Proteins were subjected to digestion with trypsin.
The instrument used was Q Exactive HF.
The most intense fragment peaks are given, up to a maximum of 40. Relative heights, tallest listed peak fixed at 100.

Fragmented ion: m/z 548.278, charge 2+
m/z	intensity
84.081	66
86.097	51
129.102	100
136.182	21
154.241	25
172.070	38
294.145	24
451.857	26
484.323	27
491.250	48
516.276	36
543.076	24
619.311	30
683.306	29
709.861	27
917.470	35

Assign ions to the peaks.
y2 294.145 | y5 683.306 | y8²⁺ 491.250 | b2 172.070 | y1-H2O 129.102 | y5-CH4SO 619.311 | precursor-CH4SO²⁺ 516.276 | imm(K-NH3) 84.081 | imm(L/I) 86.097

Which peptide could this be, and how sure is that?
- NGIKYPEM[Oxidation]K (confidence 99%)

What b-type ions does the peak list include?
b2.

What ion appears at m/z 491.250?
It is y8²⁺ at m/z 491.250: the last 8 residues (GIKYPEMK), charge 2+.